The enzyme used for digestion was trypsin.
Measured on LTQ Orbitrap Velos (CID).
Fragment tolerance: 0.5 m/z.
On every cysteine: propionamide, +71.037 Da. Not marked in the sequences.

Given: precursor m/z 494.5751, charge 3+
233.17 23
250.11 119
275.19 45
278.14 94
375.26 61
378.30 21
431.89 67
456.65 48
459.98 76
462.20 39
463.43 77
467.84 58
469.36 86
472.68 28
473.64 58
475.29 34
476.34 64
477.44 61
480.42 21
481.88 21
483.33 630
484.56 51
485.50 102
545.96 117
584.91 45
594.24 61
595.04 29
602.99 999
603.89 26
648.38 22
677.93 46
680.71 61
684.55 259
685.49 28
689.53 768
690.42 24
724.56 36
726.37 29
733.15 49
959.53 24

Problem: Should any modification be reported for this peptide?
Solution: No, none to report.

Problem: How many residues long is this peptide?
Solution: Length: 12 residues.

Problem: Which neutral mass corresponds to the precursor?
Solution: M = (m/z − 1.00728) × 3 = 1480.703 Da.

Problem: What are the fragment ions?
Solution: 275.19 -> y2 +KK | 648.38 -> y5 +EED | 431.89 -> y7++ +IT | 545.96 -> y9++ +LD | 602.99 -> y10++ +N | 684.55 -> y11++ +Y | 278.14 -> b2 +NY | 250.11 -> a2

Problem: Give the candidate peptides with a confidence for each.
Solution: NYNLDITEEDKK
Posterior probability: 99%

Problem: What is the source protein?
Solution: 6-phospho-beta-glucosidase, bglA7 (bglA7, Q184X3), residues 286 to 297.

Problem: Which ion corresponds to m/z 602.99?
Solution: The signal at m/z 602.99 is annotated y10++: the last 10 residues (NLDITEEDKK), charge 2+.